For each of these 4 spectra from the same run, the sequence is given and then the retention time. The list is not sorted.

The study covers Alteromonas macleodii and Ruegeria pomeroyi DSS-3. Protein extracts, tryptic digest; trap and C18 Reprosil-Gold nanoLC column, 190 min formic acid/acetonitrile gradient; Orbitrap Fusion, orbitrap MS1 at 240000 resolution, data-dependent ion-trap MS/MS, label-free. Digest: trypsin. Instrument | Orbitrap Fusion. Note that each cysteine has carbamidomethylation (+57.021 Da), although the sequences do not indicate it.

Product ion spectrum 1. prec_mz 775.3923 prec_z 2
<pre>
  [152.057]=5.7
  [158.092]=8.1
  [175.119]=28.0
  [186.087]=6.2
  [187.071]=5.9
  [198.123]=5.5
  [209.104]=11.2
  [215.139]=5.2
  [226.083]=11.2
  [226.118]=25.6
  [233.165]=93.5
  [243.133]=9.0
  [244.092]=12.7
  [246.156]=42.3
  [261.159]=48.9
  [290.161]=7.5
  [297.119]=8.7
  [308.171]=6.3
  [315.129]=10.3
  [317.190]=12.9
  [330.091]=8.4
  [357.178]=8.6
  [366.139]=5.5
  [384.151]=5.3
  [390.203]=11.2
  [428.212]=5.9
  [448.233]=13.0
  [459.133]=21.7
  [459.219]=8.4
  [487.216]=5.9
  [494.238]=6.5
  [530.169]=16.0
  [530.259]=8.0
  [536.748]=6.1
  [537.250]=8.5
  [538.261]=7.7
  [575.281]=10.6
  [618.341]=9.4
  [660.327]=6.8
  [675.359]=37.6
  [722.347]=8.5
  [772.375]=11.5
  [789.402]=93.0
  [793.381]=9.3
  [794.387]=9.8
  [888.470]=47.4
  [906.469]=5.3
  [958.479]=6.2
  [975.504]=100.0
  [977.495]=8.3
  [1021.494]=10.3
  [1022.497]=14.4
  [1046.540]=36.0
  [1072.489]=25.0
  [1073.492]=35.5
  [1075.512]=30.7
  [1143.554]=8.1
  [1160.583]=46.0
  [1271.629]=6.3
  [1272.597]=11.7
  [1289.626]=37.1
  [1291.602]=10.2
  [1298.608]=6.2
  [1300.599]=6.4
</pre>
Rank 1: FLENASVNGGLMAAR - confident
What each peak is: y1-NH3 = 158.09, y1 = 175.12, internal NA = 186.09, internal LE-CO = 215.14, internal EN-H2O = 226.08, a2 = 233.17, internal LE = 243.13, internal EN = 244.09, y2 = 246.16, b2 = 261.16, internal ENA-H2O = 297.12, internal ENA = 315.13, y3 = 317.19, internal LEN = 357.18, b3 = 390.20, internal LENA = 428.21, y4 = 448.23, b4-NH3 = 487.22, b5 = 575.28, y6 = 618.34, y7 = 675.36, y8-NH3 = 772.38, y8 = 789.40, y9 = 888.47, y10-NH3 = 958.48, y10 = 975.50, y11 = 1046.54, y12-NH3 = 1143.55, y12 = 1160.58, y13-NH3 = 1272.60, y13 = 1289.63
tR = 83.7 min

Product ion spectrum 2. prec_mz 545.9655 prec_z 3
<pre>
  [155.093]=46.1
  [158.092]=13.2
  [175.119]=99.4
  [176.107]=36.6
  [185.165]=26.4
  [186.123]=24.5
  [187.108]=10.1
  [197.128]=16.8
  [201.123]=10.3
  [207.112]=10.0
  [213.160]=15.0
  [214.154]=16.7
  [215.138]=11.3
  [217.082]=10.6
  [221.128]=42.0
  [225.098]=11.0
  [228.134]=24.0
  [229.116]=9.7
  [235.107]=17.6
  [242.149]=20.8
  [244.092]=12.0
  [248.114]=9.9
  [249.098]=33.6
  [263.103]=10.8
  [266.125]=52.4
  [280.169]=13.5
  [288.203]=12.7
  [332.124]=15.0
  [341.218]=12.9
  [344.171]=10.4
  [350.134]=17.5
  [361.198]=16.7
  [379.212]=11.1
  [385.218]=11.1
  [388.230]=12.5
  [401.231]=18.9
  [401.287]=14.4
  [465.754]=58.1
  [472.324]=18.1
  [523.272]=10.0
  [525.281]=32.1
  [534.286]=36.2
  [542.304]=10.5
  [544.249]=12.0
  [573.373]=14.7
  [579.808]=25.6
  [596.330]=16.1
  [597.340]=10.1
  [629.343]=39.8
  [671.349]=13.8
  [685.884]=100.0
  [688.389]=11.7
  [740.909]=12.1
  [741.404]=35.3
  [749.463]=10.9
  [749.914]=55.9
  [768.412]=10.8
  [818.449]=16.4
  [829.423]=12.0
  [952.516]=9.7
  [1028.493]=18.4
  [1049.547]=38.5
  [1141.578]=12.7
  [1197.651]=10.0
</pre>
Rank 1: HQLVIDELERLDR - confident
What each peak is: y1-NH3 = 158.09, y1 = 175.12, internal LV-CO = 185.17, internal ID-CO = 201.12, internal LV = 213.16, internal QL-CO = 214.15, internal ID = 229.12, internal QL = 242.15, b2-H2O = 248.11, b2-NH3 = 249.10, b2 = 266.13, y4²⁺ = 280.17, internal QLV = 341.22, b3-H2O = 361.20, b3 = 379.21, y3-H2O = 385.22, y6²⁺ = 401.23, y7²⁺ = 465.75, y4-NH3 = 542.30, y9²⁺ = 579.81, y10²⁺ = 629.34, y5-NH3 = 671.35, y11²⁺ = 685.88, y12-H2O²⁺ = 740.91, y12-NH3²⁺ = 741.40, y12²⁺ = 749.91, p²⁺ = 818.45, y8-NH3 = 1028.49, y9-NH3 = 1141.58
tR = 99.3 min

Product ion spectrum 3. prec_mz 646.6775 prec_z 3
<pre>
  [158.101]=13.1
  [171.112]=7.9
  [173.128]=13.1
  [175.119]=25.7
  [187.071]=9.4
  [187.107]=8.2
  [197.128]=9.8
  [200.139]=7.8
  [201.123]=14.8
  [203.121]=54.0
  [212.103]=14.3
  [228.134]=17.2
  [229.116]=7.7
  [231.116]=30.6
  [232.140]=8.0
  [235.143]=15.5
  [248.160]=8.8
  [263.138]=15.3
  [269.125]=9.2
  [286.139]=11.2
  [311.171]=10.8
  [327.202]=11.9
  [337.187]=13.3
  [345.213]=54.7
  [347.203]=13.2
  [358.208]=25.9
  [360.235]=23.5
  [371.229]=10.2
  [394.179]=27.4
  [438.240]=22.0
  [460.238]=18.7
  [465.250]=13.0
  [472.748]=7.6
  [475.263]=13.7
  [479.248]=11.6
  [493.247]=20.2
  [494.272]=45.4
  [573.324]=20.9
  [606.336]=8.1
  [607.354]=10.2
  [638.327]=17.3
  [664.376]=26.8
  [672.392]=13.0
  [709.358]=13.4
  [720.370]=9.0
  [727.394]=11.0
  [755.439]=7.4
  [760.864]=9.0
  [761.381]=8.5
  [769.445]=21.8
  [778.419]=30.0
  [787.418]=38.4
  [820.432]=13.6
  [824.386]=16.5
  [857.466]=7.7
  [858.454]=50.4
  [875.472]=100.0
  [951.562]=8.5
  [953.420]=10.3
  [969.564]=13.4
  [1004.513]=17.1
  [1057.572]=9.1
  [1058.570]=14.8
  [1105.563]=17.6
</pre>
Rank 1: MVYVLNLTEPNGLFTAR - confident
What each peak is: internal GL = 171.11, y1 = 175.12, internal LN-CO = 200.14, a2 = 203.12, internal PN = 212.10, internal LN = 228.13, b2 = 231.12, internal VY-CO = 235.14, internal VY = 263.14, internal PNG = 269.13, internal VLN = 327.20, y3 = 347.20, b3 = 394.18, y8²⁺ = 438.24, a4 = 465.25, b4 = 493.25, y4 = 494.27, b5 = 606.34, y5 = 607.35, y6 = 664.38, b6 = 720.37, y7 = 778.42, y8-H2O = 857.47, y8-NH3 = 858.45, y8 = 875.47, y9 = 1004.51, y10 = 1105.56
Likely co-fragmented peptide: IKELEGVLSLADVIDPTK [z=3] - y2 = 248.16, y3 = 345.21, b3 = 371.23, y4 = 460.24, y5 = 573.32, y6 = 672.39, b7 = 769.45, y7 = 787.42, b9 = 969.56, y10 = 1058.57
tR = 125.6 min

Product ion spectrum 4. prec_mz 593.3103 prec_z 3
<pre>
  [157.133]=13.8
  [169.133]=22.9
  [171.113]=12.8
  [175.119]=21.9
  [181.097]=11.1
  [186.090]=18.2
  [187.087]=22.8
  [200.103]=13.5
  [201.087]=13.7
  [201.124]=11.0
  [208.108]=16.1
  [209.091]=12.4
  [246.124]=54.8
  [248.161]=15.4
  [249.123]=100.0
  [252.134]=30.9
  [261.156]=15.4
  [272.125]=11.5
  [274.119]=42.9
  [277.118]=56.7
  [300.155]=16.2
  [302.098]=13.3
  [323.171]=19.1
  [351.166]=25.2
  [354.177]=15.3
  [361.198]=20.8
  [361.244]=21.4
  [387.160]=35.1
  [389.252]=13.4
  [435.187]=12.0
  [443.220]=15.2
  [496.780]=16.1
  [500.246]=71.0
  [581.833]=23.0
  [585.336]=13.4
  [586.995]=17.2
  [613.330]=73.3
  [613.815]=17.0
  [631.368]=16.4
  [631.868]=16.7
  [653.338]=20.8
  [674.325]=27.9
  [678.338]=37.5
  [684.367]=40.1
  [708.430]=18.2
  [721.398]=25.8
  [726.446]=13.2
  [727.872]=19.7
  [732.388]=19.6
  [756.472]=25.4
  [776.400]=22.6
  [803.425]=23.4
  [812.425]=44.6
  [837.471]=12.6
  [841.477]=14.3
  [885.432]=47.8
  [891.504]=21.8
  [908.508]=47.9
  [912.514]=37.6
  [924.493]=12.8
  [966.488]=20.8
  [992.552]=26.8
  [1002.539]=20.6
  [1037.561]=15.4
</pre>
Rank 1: RDDLIAQYADDLKNK - fairly confident
What each peak is: y2 = 261.16, internal ADD = 302.10, b3 = 387.16, y3 = 389.25, b4 = 500.25, a5 = 585.34, b5 = 613.33, b6 = 684.37, y6 = 732.39, y7 = 803.43, b7 = 812.43, y8 = 966.49
tR = 86.5 min